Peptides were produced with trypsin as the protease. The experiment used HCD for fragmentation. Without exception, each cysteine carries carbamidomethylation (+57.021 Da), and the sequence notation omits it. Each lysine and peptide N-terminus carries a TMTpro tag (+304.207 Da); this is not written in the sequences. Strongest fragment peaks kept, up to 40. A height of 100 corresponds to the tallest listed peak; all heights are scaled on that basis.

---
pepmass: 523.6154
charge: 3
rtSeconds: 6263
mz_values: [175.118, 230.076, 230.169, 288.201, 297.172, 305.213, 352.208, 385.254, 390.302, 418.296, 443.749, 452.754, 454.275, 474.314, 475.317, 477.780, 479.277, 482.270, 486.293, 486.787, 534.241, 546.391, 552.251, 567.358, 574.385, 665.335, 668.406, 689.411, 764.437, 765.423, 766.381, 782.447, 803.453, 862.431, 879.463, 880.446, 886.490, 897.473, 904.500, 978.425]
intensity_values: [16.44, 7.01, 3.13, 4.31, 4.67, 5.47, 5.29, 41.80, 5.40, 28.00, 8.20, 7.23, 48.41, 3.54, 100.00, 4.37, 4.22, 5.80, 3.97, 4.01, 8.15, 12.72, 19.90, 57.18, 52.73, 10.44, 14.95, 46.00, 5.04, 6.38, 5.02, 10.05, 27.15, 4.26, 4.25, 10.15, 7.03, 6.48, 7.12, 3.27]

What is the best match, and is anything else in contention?
  LGVDNTLS[Phospho]PIR, probability 99%

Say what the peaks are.
mz,ion
175.118,y1
230.076,int DN
288.201,y2
305.213,cleaved tag
385.254,y3
390.302,a1
418.296,b1
454.275,y4-H3PO4
475.317,b2
534.241,y4-H2O
546.391,a3
552.251,y4
567.358,y5-H3PO4
574.385,b3
665.335,y5
668.406,y6-H3PO4
689.411,b4
766.381,y6
782.447,y7-H3PO4
803.453,b5
886.490,b6-H2O
897.473,y8-H3PO4
904.500,b6
978.425,y8-NH3

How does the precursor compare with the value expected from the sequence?
A theoretical m/z of 523.6171 puts the error at -3.3 ppm.

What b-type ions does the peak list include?
b1, b2, b3, b4, b5 and b6.